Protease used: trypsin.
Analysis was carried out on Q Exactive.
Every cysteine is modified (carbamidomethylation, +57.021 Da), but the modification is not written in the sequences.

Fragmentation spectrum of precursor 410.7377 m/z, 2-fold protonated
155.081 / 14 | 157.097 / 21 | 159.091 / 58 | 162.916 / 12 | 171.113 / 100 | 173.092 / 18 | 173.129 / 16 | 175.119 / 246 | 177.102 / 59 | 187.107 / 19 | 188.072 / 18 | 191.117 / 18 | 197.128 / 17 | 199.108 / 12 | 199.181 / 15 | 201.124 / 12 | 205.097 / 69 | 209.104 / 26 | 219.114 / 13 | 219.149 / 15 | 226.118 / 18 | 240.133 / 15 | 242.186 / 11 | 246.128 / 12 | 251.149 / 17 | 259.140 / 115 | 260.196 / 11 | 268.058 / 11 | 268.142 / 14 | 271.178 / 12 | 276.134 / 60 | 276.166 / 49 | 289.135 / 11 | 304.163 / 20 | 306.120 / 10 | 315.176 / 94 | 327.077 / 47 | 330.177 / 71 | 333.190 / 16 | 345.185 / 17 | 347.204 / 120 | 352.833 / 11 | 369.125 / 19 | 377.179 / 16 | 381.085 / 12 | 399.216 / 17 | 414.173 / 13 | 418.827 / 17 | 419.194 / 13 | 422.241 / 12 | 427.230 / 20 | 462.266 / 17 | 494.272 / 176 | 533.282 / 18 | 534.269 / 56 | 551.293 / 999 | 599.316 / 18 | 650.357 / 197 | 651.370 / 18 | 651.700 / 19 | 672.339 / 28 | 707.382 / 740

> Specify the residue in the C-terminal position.
R = arginine.

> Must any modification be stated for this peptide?
None.

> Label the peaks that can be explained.
ion	m/z
int(AT-18)	155.081
int(GV)	157.097
b2	171.113
int(AT)	173.092
y1	175.119
int(GF-28)	177.102
int(FA-28)	191.117
int(GF)	205.097
int(FA)	219.114
a3	242.186
y2-17	259.140
int(GFA)	276.134
y2	276.166
int(VGF)	304.163
y3-17	330.177
y7-18(2+)	345.185
y3	347.204
int(GFAT)	377.179
y4	494.272
y5-18	533.282
y5-17	534.269
y5	551.293
y6	650.357
y7	707.382

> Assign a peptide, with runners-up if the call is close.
{"LGVGFATR": "90%", "IGVGFATR": "10%"}

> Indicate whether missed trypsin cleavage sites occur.
Missed sites: 0.

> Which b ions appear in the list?
b2.

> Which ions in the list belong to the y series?
y1, y2, y3, y4, y5, y6 and y7.